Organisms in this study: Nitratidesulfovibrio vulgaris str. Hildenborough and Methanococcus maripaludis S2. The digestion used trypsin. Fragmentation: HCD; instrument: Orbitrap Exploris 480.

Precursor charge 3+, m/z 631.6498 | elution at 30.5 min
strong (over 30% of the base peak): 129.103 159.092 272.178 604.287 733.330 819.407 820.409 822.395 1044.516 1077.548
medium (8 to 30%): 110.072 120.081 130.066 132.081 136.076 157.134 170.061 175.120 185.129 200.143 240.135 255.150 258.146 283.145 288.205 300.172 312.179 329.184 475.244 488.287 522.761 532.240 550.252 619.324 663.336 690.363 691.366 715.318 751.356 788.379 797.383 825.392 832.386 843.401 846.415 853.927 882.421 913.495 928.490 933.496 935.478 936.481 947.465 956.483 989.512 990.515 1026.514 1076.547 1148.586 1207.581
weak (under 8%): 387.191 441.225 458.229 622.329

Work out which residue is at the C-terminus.
It is arginine (R).

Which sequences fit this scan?
1) WLEEKYPTIEEWNR | 99%

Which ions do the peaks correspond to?
175.120 [y1 +R]; 475.244 [y3 +WN]; 604.287 [y4 +E]; 733.330 [y5 +E]; 846.415 [y6 +I]; 947.465 [y7 +T]; 1044.516 [y8 +P]; 522.761 [y8^2]; 1207.581 [y9 +Y]; 797.383 [y12^2 +EEK]; 853.927 [y13^2 +L]; 300.172 [b2 +WL]; 715.318 [y5-H2O]; 1026.514 [y8-H2O]; 788.379 [y12-H2O^2]; 832.386 [b6-NH3]; 272.178 [a2]; 387.191 [internal-EEK]; 550.252 [internal-EEKY]; 136.076 [imm(Y)]; 159.092 [imm(W)]
Apparently also in the isolation window: IASGIEAMAELR, 2+, precursor 630.84. Ions: 185.129 [b2]; 288.205 [y2]; 329.184 [b4]; 488.287 [y4]; 619.324 [y5]; 690.363 [y6]; 819.407 [y7]; 989.512 [y9]; 1076.547 [y10]